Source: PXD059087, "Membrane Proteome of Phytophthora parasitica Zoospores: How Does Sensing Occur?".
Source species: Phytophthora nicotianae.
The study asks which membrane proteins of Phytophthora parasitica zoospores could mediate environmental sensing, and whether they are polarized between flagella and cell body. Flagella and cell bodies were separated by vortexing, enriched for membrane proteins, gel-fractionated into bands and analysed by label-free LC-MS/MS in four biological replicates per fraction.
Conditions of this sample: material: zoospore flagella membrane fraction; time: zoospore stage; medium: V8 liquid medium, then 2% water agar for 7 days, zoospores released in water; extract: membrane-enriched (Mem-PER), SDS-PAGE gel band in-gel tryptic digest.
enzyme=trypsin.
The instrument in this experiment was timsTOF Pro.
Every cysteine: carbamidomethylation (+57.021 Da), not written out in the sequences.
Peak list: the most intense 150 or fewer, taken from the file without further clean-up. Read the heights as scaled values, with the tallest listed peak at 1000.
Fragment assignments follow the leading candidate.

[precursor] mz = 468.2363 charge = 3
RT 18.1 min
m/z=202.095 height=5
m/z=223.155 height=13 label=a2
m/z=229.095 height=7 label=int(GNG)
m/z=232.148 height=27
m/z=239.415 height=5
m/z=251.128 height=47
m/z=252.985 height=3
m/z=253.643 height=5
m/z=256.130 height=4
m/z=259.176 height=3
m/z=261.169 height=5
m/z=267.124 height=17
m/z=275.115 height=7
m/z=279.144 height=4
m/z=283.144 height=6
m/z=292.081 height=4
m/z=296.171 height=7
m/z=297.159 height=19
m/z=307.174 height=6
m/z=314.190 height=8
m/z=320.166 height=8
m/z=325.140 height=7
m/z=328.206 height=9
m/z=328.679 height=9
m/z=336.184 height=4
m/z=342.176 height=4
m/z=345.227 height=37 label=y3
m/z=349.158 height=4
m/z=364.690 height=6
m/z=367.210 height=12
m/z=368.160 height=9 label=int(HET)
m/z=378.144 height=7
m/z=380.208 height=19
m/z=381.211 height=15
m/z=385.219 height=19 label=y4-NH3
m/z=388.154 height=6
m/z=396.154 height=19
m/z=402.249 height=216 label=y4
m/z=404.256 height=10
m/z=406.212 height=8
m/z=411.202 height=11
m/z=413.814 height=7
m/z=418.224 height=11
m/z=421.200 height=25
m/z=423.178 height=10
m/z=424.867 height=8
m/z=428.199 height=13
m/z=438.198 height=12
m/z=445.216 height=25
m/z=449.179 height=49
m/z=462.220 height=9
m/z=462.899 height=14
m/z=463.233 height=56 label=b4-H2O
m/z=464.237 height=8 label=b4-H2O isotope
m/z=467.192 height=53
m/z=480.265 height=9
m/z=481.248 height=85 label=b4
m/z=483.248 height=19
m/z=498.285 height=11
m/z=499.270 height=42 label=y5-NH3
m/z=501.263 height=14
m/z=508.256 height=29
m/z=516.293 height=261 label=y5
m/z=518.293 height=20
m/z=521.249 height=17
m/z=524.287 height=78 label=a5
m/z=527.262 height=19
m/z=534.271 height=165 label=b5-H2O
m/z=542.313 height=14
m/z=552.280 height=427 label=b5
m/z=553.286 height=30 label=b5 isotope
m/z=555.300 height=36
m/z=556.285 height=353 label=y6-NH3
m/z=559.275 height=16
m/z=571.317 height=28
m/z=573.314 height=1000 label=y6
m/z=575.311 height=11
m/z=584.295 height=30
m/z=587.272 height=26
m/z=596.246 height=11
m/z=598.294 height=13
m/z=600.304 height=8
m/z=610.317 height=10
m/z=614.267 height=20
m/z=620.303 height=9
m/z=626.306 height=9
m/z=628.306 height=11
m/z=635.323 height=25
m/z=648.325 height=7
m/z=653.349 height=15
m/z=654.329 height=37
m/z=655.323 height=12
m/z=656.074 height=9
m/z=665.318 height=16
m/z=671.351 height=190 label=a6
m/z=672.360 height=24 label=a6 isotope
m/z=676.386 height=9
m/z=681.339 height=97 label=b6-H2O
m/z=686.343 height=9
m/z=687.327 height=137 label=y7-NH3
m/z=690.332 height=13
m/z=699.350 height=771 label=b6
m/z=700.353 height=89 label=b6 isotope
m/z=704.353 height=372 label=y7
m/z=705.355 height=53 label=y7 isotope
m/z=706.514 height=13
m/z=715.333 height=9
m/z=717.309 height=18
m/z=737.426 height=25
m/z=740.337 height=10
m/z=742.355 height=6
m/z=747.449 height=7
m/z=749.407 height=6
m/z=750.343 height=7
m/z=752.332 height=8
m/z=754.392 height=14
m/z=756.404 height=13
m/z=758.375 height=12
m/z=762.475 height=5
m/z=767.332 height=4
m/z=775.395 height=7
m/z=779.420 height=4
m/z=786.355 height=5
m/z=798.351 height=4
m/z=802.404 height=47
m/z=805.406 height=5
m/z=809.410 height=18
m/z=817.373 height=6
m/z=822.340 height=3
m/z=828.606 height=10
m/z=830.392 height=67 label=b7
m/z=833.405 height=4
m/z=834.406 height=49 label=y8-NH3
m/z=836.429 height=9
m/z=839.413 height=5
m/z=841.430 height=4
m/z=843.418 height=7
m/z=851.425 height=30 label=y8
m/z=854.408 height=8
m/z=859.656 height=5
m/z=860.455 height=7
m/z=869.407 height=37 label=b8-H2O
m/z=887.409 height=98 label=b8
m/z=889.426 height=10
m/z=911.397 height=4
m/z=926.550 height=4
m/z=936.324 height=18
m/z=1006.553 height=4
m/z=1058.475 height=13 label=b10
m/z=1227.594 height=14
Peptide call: LHETAFMGNGLGR, probability 98%
Molecular formula: C60H95N19O18S
Calculated monoisotopic mass: 1401.6823 Da
Share of listed intensity explained: 76%
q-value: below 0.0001
Measured neutral mass: 1401.687 Da